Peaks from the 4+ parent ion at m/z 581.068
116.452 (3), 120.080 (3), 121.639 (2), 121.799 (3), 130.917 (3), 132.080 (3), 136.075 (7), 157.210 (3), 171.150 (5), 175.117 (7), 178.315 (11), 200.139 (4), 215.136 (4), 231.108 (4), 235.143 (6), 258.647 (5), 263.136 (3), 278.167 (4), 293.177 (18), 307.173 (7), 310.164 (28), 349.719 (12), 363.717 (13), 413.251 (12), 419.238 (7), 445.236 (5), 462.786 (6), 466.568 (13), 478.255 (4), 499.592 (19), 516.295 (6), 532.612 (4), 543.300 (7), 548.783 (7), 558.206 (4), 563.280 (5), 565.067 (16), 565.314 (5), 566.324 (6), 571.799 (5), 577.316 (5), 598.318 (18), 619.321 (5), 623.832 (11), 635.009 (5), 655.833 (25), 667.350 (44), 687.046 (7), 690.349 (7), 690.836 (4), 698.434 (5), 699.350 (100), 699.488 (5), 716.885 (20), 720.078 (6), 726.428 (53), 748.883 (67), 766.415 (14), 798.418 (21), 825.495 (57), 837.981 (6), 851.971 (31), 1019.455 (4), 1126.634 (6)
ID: YVRPPIVVSDVSRPHPM(+15.99)TVR
Certainty: firm
Explained intensity: 84%; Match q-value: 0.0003; Order taken from the database: Y1-V2, S12-H15, P16-V19
Matched peaks: Imm-Y at 136.075, y1 at 175.117, a2 at 235.143, b4²⁺ at 258.647, b2 at 263.136, y5-CH4SO²⁺ at 278.167, b5²⁺ at 307.173, y5²⁺ at 310.164, b6²⁺ at 363.717, b7²⁺ at 413.251, b3 at 419.238, b8²⁺ at 462.786, y12³⁺ at 466.568, y13³⁺ at 499.592, b4 at 516.295, y14³⁺ at 532.612, y9²⁺ at 548.783, precursor-CH4SO⁴⁺ at 565.067, precursor-CH4SO⁴⁺ 13C at 565.314, y10-CH4SO²⁺ at 566.324, y10²⁺ at 598.318, y5 at 619.321, y11-CH4SO²⁺ at 623.832, y17³⁺ at 635.009, y11²⁺ at 655.833, y12-CH4SO²⁺ at 667.350, y18³⁺ at 687.046, y12-H2O²⁺ at 690.349, y12-NH3²⁺ at 690.836, a6 at 698.434, y12²⁺ at 699.350, y13-CH4SO²⁺ at 716.885, b6 at 726.428, y13²⁺ at 748.883, y14-CH4SO²⁺ at 766.415, y14²⁺ at 798.418, b7 at 825.495, b15²⁺ at 851.971, b10 at 1126.634

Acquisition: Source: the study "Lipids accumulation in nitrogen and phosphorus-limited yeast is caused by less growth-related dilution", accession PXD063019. The study covers Yarrowia lipolytica and Rhodotorula toruloides. Sample details: strain: IFO0880; material: cells; method: label-free data-dependent acquisition, Orbitrap Fusion Lumos. enzyme=trypsin. Peptide fragmentation: HCD.